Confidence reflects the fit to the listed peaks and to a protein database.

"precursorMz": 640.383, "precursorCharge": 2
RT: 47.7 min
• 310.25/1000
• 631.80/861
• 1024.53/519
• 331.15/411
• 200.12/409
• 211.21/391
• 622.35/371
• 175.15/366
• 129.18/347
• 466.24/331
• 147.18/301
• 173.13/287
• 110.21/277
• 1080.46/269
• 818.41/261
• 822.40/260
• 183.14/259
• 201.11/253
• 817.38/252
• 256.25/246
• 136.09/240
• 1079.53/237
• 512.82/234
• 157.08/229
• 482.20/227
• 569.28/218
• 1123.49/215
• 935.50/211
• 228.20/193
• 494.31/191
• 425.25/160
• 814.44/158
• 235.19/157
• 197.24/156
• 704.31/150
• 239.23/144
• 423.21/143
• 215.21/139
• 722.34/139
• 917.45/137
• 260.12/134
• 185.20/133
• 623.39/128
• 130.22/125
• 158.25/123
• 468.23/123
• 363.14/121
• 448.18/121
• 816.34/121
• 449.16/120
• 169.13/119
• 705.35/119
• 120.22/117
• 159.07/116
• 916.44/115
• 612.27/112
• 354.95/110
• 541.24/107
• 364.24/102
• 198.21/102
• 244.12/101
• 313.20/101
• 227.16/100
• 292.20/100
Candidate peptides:
* RVPLGNANLIGR - 0.99
PTMs: none | Formula: C55H98N20O15 | Calculated mass: 1278.7521 Da | Bond coverage: 6 of 11 | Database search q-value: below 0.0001 | Order taken from the database: P3-L4, G5-N8, I10-G11
Assigned peaks: 129.18: a1 | 157.08: y1-H2O | 175.15: y1 | 228.20: a2 | 256.25: b2 | 448.18: b4-H2O | 466.24: b4 | 512.82: y10(2+) | 631.80: p-H2O(2+) | 814.44: y8 | 822.40: b8 | 917.45: b9-H2O | 935.50: b9 | 1024.53: y10 | 1123.49: y11

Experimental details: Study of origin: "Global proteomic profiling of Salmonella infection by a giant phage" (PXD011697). Species of origin: Salmonella phage SPN3US. Sample conditions: material: cells; medium: M9CA medium with glucose. The protease used was trypsin. Measurements were performed with Orbitrap Fusion Lumos as the instrument. MS2 resolution: low (0.5 m/z tolerance).